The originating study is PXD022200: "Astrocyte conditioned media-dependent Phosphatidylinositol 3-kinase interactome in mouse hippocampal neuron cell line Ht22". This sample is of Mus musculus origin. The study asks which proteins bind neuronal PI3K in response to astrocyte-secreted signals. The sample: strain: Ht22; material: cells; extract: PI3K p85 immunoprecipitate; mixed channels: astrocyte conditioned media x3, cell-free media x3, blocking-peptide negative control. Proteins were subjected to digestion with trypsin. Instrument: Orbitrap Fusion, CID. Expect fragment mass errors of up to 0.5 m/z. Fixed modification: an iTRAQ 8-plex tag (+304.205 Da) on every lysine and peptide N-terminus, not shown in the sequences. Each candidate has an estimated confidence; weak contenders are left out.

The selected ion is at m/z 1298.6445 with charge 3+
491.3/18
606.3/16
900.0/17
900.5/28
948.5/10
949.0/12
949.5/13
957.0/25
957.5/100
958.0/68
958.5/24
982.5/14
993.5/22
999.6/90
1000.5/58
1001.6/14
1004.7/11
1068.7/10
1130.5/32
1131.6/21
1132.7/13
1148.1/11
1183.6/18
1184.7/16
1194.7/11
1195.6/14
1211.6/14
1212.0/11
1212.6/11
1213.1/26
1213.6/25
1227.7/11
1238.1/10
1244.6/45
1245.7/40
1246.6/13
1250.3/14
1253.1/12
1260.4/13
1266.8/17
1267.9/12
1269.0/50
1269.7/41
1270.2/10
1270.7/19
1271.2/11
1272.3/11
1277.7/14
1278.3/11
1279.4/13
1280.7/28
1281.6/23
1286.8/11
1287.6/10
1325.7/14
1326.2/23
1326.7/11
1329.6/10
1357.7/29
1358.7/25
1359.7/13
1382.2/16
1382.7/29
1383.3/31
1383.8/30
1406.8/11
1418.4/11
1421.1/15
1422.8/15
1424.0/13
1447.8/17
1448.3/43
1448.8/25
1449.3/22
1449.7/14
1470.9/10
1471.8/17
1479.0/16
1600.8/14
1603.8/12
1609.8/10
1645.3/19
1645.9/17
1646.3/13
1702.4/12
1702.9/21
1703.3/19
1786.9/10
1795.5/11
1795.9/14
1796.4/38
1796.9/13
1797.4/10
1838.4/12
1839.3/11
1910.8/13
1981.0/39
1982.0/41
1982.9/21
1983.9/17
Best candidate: ADN(+0.98)NFNKEQQN(+0.98)AFYEILNMPNLNEEQR (unlikely); alternatively ADN(+0.98)NFN(+0.98)KEQQNAFYEILNMPNLNEEQR (unlikely); alternatively ADN(+0.98)N(+0.98)FNKEQQNAFYEILNMPNLNEEQR (unlikely); alternatively ADN(+0.98)NFNKEQ(+0.98)QNAFYEILNMPNLNEEQR (unlikely)
Same sequence; the site is what is uncertain.
Fragment ions (top candidate): b2 = 491.3, b3 = 606.3, b10 2+ = 900.0, b11 2+ = 957.5, y8 = 999.6, y8 isotope = 1000.5, y9 = 1130.5, y9 isotope = 1131.6, b14 2+ = 1148.1, b15 2+ = 1213.1, y10 = 1244.6, y10 isotope = 1245.7, b16 2+ = 1269.0, b17 2+ = 1326.2, y11 = 1357.7, y11 isotope = 1358.7, b18 2+ = 1382.7, b19 2+ = 1448.3, y12 = 1470.9, y25 2+ = 1702.4, b25 2+ = 1796.4, y16 = 1981.0, y16 isotope = 1982.0